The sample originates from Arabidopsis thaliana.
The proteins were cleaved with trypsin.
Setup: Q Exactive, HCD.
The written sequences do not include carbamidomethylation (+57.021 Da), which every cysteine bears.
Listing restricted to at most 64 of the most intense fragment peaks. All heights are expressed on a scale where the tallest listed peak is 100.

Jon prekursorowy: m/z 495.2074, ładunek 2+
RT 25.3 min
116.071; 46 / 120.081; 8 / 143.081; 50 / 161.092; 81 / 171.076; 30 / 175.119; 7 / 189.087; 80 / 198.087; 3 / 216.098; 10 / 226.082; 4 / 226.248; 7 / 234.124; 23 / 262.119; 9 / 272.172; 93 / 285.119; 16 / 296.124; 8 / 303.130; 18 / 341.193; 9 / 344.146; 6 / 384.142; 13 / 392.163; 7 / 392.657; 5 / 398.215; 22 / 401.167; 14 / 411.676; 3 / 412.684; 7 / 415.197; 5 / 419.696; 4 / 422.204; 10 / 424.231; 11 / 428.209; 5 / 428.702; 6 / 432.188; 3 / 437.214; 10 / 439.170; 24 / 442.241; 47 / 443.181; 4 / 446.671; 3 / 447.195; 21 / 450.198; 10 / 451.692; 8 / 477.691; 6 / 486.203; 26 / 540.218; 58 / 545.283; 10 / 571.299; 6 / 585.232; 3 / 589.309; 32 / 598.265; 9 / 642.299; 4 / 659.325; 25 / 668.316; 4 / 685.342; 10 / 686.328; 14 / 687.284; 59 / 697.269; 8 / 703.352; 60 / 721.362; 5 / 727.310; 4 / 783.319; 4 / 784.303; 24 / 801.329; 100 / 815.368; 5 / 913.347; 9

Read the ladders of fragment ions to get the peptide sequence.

Precursor neutral mass is 988.400 Da (m/z 495.2074, charge state 2+).

y fragments, read from the C-terminus, starting with one water and one proton (19.018):
y1 175.119: +156.101 = R
y2 272.172: +97.053 = P
y3 439.170: +166.998 = S(+79.97)
y4 540.218: +101.048 = T
y5 687.284: +147.066 = F
y6 801.329: +114.045 = N
Remaining mass between the last y ion and MH+: 188.08 = a gap consistent with G + M, or S + T

b series, read from the N-terminus, beginning at a proton (1.007):
b2 189.087: +188.080 = a gap consistent with G + M, or S + T
b3 303.130: +114.043 = N
b4 450.198: +147.068 = F

These steps get as far as [188.080]NFTS(+79.97)PR, leaving the gaps open.

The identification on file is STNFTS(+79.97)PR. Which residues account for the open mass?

ST accounts for the 188.080 gap (calc. 188.080).
Calculated mass 988.402 Da; observed 988.400 Da.

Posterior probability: 99%
Peak annotations:
120.081  imm. F
161.092  a2
171.076  b2-H2O
175.119  y1
189.087  b2
198.087  int TN-H2O
216.098  int TN
234.124  int NF-CO
262.119  int NF
272.172  y2
285.119  b3-H2O
303.130  b3
341.193  y3-H3PO4
344.146  y5++
392.163  y6-H2O++
392.657  y6-NH3++
401.167  y6++
422.204  a4
432.188  b4-H2O
439.170  y3
442.241  y4-H3PO4
443.181  y7-NH3++
450.198  b4
451.692  y7++
486.203  p-H2O++
540.218  y4
589.309  y5-H3PO4
687.284  y5
703.352  y6-H3PO4
783.319  y6-H2O
784.303  y6-NH3
801.329  y6